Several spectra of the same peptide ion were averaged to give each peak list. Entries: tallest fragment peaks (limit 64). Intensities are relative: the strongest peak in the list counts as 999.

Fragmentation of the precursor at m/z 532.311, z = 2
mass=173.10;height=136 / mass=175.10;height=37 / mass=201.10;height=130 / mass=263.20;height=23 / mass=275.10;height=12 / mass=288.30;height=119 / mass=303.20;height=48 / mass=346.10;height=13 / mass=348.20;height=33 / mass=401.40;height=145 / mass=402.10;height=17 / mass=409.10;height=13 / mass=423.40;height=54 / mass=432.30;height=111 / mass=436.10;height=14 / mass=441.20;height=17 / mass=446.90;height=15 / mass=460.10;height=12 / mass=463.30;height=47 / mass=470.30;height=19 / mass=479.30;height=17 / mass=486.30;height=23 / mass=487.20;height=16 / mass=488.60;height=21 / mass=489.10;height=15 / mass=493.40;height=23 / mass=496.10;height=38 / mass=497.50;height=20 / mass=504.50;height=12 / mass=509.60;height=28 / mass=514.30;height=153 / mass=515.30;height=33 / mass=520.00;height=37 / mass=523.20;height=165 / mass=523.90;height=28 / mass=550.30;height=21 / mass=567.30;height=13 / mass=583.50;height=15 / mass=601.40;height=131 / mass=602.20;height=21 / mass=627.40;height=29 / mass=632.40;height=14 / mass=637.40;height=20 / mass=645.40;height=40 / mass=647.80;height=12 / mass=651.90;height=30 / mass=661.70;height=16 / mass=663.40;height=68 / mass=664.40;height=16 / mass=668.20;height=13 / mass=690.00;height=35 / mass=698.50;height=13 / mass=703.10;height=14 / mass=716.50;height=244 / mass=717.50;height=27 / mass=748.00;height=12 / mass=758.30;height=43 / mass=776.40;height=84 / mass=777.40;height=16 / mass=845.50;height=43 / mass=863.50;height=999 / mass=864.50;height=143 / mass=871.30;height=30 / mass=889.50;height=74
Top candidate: SLFDSLLLR, probability 99%
Modified residues: none | Chemical formula: C49H82N12O14 | Calculated monoisotopic mass: 1062.6073 Da | Protein match: Casein kinase I homolog 3 (cki3, O74135) | Position in protein: 279-287 | Order taken from the database: S1-L2
Interpreted peaks: y(1) (175.10) | y(2) (288.30) | y(3) (401.40) | y(4) (514.30) | y(5) (601.40) | y(6) (716.50) | y(7) (863.50) | y(7)++ (432.30) | b(2) (201.10) | b(3) (348.20) | b(4) (463.30) | b(5) (550.30) | b(6) (663.40) | b(7) (776.40) | b(8) (889.50) | y(7)-H2O (845.50) | b(6)-H2O (645.40) | a(2) (173.10) | precursor-H2O++ (523.20) | y(4) iso1 (515.30) | b(6) iso1 (664.40) | y(6) iso1 (717.50) | b(7) iso1 (777.40) | y(7) iso1 (864.50)

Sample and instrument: The sample was prepared from Schizosaccharomyces pombe. The fragmentation method was CID. Expect fragment mass errors of up to 0.5 m/z.